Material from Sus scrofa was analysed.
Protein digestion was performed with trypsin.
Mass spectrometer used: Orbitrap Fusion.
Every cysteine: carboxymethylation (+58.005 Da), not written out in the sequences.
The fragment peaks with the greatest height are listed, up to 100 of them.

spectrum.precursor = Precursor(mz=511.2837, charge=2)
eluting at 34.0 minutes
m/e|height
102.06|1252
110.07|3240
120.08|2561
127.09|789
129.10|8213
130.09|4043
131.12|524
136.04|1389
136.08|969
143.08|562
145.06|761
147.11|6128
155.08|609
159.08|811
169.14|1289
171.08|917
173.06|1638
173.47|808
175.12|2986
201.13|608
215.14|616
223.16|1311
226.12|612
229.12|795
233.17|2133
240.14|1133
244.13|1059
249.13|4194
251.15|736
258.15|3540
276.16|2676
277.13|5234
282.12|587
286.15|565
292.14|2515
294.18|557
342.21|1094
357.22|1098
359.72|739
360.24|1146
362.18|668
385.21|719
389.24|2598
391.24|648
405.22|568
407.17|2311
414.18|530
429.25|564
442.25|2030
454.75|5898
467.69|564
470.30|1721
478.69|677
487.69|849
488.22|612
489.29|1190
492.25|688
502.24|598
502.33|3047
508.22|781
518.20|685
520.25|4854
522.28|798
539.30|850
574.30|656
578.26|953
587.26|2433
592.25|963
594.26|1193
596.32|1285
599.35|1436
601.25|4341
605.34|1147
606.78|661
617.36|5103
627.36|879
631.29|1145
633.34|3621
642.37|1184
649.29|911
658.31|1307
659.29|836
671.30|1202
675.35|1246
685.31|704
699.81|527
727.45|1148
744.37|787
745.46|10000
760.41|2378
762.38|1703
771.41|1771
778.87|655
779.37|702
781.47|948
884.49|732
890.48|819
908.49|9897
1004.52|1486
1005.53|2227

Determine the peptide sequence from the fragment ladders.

Neutral precursor mass: 1020.553 Da, from m/z 511.2837 at charge 2+.

The y series is read from the C-terminus and starts from water plus a proton (19.018):
y1 147.11: +128.09 = K
y2 276.16: +129.05 = E
y3 389.24: +113.08 = L/I
y4 502.33: +113.09 = L/I
y5 617.36: +115.03 = D
y6 745.46: +128.10 = K
y7 908.49: +163.03 = M(+31.99)
Gap between the last y ion and the whole peptide (MH+): 113.07 = L/I

b-ion series, N-terminus onward, starting at 1.007 (a proton):
b2 277.13: +276.12 = a gap (could be E + F, in either order)
b3 405.22: +128.09 = K
b4 520.25: +115.03 = D
b5 633.34: +113.09 = L/I
From the end of the b ladder to the whole peptide (MH+, less water): 370.21 = an open gap

The peptide comes out as IM[+31.9898]KDILEK, calculated mass 1020.553 Da. These steps cannot tell L from I.

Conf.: good
Peak annotations: 147.11 y1+, 276.16 y2+, 389.24 y3+, 502.33 y4+, 617.36 y5+, 745.46 y6+, 908.49 y7+, 454.75 y7++, 277.13 b2+, 405.22 b3+, 520.25 b4+, 633.34 b5+, 129.10 y1-H2O+, 130.09 y1-NH3+, 258.15 y2-H2O+, 599.35 y5-H2O+, 727.45 y6-H2O+, 890.48 y7-H2O+, 502.24 b4-H2O+, 249.13 a2+, 492.25 a4+, 605.34 a5+, 201.13 DI-CO internal, 229.12 DI internal, 244.13 KD internal, 292.14 M[+31.9898]K internal, 342.21 DIL internal, 357.22 KDI internal, 407.17 M[+31.9898]KD internal, 470.30 KDIL internal, 102.06 immonium E